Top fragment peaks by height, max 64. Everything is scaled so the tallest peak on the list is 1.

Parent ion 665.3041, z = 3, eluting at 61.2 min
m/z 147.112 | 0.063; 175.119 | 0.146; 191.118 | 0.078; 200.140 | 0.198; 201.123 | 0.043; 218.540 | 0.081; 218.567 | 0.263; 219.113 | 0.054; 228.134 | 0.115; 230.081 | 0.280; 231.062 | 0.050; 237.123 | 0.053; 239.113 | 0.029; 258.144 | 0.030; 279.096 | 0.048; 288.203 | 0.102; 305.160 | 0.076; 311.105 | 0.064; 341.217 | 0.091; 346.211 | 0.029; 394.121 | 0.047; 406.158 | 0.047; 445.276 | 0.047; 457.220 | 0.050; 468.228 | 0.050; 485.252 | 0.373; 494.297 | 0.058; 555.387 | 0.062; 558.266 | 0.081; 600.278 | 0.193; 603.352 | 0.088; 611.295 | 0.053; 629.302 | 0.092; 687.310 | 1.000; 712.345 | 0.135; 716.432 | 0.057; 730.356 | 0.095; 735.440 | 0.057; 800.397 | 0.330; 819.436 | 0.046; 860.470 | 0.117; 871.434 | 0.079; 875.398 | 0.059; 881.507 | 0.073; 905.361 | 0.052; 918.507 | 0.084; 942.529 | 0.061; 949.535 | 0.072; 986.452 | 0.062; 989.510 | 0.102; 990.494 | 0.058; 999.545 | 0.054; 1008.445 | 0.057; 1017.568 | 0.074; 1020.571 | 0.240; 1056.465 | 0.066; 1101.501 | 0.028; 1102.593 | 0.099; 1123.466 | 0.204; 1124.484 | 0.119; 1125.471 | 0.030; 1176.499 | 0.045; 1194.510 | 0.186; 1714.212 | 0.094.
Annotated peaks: [(175.119, "y1 +R"), (485.252, "y3 +YF"), (600.278, "y4 +D"), (687.310, "y5 +S"), (800.397, "y6 +I"), (871.434, "y7 +A"), (986.452, "y8 +D"), (1101.501, "y9 +D"), (219.113, "b2 +AF"), (457.220, "b4 +TH"), (558.266, "b5 +T"), (629.302, "b6 +A"), (730.356, "b7 +T"), (1008.445, "b9 +YD"), (1123.466, "b10 +D"), (1194.510, "b11 +A"), (305.160, "y2-NH3"), (468.228, "y3-NH3"), (611.295, "b6-H2O"), (712.345, "b7-H2O"), (875.398, "b8-H2O"), (1176.499, "b11-H2O"), (191.118, "a2"), (201.123, "IS internal"), (231.062, "DD internal"), (239.113, "TH internal"), (279.096, "YD internal")]
Potential peptides:
1) AFTHTATYDDAISDYFR (confidence 99%)
Modified residues: none
Formula: C90H124N22O30
Error: +2.6 ppm
Share of listed intensity explained: 53%
Bond coverage: 13 of 16
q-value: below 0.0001
Source protein: Bifunctional purine biosynthesis protein ATIC (BEST:GH11240, Q9VC18)
Neutral mass: 1992.890 Da
Probable second peptide in the scan: KVTLIPGDGIGPEISAAVQK (3+), giving y1 147.112, y4 445.276, b5 555.387, y7 716.432, b9 881.507, y9 942.529, y10 999.545

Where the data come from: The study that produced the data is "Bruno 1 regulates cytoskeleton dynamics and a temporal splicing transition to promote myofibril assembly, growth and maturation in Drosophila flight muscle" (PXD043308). Sample organism: Drosophila melanogaster. Proteins were digested with trypsin. Recorded with HCD fragmentation (instrument: Q Exactive HF).